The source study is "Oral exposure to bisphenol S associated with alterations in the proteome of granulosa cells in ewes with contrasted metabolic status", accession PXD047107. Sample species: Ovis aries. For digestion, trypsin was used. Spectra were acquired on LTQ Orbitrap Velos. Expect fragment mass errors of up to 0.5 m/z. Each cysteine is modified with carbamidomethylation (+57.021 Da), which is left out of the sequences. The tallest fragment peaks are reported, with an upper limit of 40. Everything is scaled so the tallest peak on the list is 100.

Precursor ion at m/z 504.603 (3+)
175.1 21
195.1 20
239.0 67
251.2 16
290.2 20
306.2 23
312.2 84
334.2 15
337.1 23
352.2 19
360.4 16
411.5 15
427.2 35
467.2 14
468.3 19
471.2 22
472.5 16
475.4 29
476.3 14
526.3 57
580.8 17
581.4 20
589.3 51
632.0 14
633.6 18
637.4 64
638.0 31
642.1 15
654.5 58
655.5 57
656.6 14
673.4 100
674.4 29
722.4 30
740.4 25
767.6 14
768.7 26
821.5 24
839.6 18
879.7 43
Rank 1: THLTSISVFVDHR (confidence 99%)
Theoretical neutral mass: 1510.7892 Da
Intensity explained: 50%
Backbone bonds with an ion: 9 of 12
Order not shown by the fragments: T4-S7
Peak assignments: y(1) +R at 175.1; y(2) +H at 312.2; y(3) +D at 427.2; y(4) +V at 526.3; y(5) +F at 673.4; y(10)^2+ at 580.8; y(11)^2+ +L at 637.4; y(12)^3+ +H at 471.2; b(2) +TH at 239.0; b(3) +L at 352.2; b(7) at 740.4; b(8) +V at 839.6; b(3)-H2O at 334.2; b(7)-H2O at 722.4; y(5) iso1 at 674.4